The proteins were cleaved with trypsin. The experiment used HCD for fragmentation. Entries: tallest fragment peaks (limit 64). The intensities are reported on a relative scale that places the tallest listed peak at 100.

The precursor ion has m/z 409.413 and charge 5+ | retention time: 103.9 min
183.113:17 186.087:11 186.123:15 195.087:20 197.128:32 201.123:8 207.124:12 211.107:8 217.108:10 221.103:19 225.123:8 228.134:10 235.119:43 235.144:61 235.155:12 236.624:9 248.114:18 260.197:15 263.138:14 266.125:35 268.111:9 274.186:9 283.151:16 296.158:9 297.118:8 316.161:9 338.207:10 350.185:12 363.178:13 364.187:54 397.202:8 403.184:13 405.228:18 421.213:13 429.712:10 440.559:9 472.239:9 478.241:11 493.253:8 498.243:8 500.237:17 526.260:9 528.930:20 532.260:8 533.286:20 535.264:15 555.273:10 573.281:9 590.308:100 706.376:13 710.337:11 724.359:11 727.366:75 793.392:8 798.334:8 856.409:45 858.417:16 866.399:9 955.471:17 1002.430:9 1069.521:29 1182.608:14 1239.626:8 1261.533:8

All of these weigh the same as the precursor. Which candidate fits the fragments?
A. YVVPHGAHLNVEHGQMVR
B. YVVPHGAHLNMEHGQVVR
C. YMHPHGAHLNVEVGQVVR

The answer is A, YVVPHGAHLNVEHGQMVR. Matched b and y ions by option: 16 for A, 10 for B and 1 for C.

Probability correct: 0.99
Peak annotations:
274.186,y2
405.228,y3
533.286,y4
590.308,y5
727.366,y6
364.187,y6++
856.409,y7
955.471,y8
478.241,y8++
1069.521,y9
535.264,y9++
1182.608,y10
440.559,y11+++
724.359,y13++
528.930,y14+++
263.138,b2
573.281,y5-NH3
710.337,y6-NH3
526.260,y9-H2O++
235.144,a2
186.087,int. GQ
195.087,int. HG
197.128,int. VP
207.124,int. PH-CO
228.134,int. LN
235.119,int. PH
266.125,int. HGA
363.178,int. PHGA
403.184,int. HGAH
500.237,int. PHGAH